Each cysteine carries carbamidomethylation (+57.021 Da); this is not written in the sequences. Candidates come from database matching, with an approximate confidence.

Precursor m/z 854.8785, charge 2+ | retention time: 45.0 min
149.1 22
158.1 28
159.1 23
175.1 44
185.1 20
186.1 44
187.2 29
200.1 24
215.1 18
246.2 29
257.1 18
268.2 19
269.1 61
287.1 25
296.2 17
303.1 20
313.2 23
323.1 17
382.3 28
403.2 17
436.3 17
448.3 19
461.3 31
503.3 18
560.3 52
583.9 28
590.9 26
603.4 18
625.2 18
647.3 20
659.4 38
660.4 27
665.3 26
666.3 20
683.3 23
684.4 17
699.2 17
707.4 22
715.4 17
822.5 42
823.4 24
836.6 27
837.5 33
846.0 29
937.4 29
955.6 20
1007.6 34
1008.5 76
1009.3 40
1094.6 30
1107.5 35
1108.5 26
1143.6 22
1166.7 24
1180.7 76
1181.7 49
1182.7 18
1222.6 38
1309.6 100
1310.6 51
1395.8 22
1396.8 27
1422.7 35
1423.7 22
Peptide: NATLSDVADDMDNTAR
Certainty: 0.99
Modifications: none
Chemical formula: C66H109N21O30S
Precursor mass error: +3.2 ppm
Share of listed intensity explained: 45%
Bonds covered: 12 of 15
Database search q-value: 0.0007
From protein: Uncharacterized protein (Tb04.1H19.400, Q584G2)
Neutral mass: 1707.742 Da
Matched peaks:
a2 or y1-NH3 158.1
y1 175.1
b2 186.1
y2 246.2
b3-H2O 269.1
b3 287.1
b4-H2O 382.3
y4 461.3
y6 707.4
y7 822.5
y7 iso1 823.4
prec-H2O^2+ 846.0
y8 937.4
y9 1008.5
y9 iso1 1009.3
y10 1107.5
y10 iso1 1108.5
y11 1222.6
y12 1309.6
y12 iso1 1310.6
y13 1422.7
y13 iso1 1423.7

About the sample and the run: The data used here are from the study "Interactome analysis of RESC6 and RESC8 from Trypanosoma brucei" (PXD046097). The sample was taken from Trypanosoma brucei. Conditions of this sample: strain: procyclic form 29-13; material: mitochondrial extract; extract: streptavidin pulldown of biotinylated proteins; genotype: RESC6-TurboID, RESC14 RNAi. Enzyme used for proteolysis: trypsin. The instrument was Orbitrap Fusion Lumos, and the fragmentation method was HCD. The fragment scans are low resolution (about ±0.5 m/z).